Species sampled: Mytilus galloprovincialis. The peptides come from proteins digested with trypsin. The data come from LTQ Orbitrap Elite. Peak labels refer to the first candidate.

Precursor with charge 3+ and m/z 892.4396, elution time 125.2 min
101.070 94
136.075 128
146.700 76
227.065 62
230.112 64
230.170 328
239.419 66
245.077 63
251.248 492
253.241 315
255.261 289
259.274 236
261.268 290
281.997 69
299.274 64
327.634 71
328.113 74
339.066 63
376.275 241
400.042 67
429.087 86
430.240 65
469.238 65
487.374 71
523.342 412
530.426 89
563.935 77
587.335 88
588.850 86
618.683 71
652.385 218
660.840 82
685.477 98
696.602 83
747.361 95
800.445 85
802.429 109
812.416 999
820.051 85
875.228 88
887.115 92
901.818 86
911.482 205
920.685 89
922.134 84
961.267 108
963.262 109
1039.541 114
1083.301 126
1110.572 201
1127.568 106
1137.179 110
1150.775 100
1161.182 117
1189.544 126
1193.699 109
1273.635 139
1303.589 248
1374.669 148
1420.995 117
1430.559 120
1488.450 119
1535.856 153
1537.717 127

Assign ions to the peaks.
376.275 → y1 +K[+229.1629]
523.342 → y2 +F
652.385 → y3 +E
812.416 → y4 +C[+57.0215]
911.482 → y5 +V
1039.541 → y6 +Q
1110.572 → y7 +A
1273.635 → y8 +Y
245.077 → b2 +ED
1189.544 → b8
1303.589 → b9 +N
227.065 → b2-H2O
328.113 → b3-H2O
587.335 → int. NK[+229.1629]D
101.070 → Imm-Q
136.075 → Imm-Y
230.170 → intact tag

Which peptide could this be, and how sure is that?
EDTQENK[+229.1629]DNVYAQVC[+57.0215]EFK[+229.1629]
P(correct): 0.99